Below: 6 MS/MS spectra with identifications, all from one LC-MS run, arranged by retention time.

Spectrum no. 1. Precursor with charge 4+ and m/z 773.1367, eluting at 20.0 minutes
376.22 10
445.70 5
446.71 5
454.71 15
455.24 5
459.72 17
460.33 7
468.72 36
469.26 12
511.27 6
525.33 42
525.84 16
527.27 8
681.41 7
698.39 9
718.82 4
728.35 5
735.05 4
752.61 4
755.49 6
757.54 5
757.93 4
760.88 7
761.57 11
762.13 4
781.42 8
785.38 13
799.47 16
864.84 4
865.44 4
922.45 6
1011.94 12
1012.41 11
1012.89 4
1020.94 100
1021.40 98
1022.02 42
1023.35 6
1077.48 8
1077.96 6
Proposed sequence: [TMTpro]-APPQTHLPSGASSGTGSASATHGGGSPPGTR
Probability correct: 90%
Explained peaks: 527.27 y5+; 728.35 y8+; 785.38 y9+; 922.45 y10+; 1023.35 y11+; 864.84 y20++; 1020.94 y24++; 1077.96 y25++; 376.22 b1+; 698.39 b4+; 799.47 b5+; 468.72 b6++; 525.33 b7++; 1011.94 y24-H2O++; 455.24 b2-H2O+; 781.42 b5-H2O+; 459.72 b6-H2O++

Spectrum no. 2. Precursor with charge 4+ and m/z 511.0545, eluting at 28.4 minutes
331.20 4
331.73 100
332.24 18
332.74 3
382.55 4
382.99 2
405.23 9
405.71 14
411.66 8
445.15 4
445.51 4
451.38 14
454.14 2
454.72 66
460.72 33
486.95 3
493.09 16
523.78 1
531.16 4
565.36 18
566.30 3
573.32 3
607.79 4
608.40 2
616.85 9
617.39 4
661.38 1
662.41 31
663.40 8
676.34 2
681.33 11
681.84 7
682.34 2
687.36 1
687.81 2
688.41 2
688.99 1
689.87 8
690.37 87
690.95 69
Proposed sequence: [TMTpro]-HK[TMTpro]GDVSFPGGK[TMTpro]
Probability correct: 99%
Explained peaks: 451.38 y1+; 565.36 y3+; 662.41 y4+; 331.73 y4++; 405.23 y5++; 573.32 b5++; 616.85 b6++; 411.66 b6+++; 690.37 b7++; 460.72 b7+++; 493.09 b8+++; 681.33 b7-H2O++; 566.30 y3+ M+1; 663.40 y4+ M+1

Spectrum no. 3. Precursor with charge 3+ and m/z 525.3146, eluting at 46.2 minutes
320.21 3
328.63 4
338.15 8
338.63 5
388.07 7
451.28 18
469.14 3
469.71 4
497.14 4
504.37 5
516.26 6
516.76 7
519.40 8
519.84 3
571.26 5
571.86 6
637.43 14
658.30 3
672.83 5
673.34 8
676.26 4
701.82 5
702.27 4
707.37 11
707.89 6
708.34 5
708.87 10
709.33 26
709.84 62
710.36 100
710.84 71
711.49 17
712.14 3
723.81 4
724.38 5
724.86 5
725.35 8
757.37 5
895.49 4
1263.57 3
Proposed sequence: [TMTpro]-VRDVYWK[TMTpro]
Probability correct: 90%
Explained peaks: 451.28 y1+; 637.43 y2+; 338.15 b3++; 388.07 b4++; 658.30 b3-NH3+; 519.40 precursor-H2O+++

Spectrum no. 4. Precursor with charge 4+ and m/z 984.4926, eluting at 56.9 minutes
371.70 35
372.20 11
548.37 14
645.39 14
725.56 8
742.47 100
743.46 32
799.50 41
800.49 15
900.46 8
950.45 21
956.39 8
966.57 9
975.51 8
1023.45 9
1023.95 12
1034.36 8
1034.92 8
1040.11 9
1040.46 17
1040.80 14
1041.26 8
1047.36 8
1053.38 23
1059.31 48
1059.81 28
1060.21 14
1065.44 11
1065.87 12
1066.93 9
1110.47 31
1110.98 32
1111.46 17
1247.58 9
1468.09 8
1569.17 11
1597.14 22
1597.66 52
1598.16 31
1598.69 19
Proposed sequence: [TMTpro]-TVFSNGYSSPSM[Oxidation]RPDVSSPPSSSSTATTGPPPK[TMTpro]
Probability correct: 90%
Explained peaks: 548.37 y2+; 645.39 y3+; 742.47 y4+; 371.70 y4++; 799.50 y5+; 900.46 y6+; 1247.58 b9+; 1023.95 b16++; 1110.98 b18++; 1468.09 b26++; 1569.17 b28++; 1597.66 b29++; 725.56 y4-NH3+; 743.46 y4+ M+1; 800.49 y5+ M+1

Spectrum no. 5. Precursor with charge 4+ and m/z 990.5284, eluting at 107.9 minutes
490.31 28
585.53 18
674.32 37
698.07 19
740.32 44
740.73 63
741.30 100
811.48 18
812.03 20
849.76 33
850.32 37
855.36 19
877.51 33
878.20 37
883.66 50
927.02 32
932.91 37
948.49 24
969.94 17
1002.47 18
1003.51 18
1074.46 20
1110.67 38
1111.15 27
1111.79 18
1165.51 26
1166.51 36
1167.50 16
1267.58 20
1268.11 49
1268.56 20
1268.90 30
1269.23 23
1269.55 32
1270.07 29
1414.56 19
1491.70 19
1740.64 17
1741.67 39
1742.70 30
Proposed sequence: [TMTpro]-EIK[TMTpro]PPFK[TMTpro]PAVAQPDDTFYFDTEFTSR
Probability correct: 90%
Explained peaks: 740.32 y6+; 855.36 y7+; 1002.47 y8+; 1165.51 y9+; 1740.64 y14+; 490.31 b3++; 1110.67 b12++; 811.48 b14+++; 849.76 b15+++; 877.51 b7++ or b16-H2O+++

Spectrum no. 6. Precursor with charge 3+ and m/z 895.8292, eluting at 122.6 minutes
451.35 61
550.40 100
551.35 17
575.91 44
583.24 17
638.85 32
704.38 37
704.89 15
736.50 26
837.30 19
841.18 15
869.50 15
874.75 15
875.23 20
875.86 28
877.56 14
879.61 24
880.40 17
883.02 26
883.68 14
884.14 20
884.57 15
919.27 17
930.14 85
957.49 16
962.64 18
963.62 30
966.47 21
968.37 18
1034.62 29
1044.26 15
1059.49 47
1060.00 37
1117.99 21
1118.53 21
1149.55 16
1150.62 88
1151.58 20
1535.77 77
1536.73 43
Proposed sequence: [TMTpro]-LIDFGIANQMQPDTTSVVK[TMTpro]
Probability correct: 90%
Explained peaks: 451.35 y1+; 550.40 y2+; 736.50 y4+; 1150.62 y8+; 575.91 y8++; 963.62 b6+; 1034.62 b7+; 638.85 b9++; 704.38 b10++; 1535.77 b11+; 874.75 b13++; 1118.53 b18++; 966.47 b15-H2O++; 1059.49 b17-H2O++; 551.35 y2+ M+1; 1151.58 y8+ M+1; 1536.73 b11+ M+1

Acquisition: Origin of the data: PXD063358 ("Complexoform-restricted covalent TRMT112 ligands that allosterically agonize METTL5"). Species: Homo sapiens. The sample: strain: Ramos; material: cells; extract: streptavidin enrichment of probe-labelled proteins (protein-directed ABPP); method: TMT multiplex, MS3, Orbitrap; multiplexed conditions: DMSO or competitors FWG-1A, FWG-1B, FWG-2A, FWG-2B (50 µM, 3 h) followed by alkyne probes FWG-3A, FWG-3B, FWG-4A, FWG-4B (10 µM, 1 h); fraction: 09. The digest was prepared with trypsin. Precursors were fragmented using CID. Expect fragment mass errors of up to 0.5 m/z.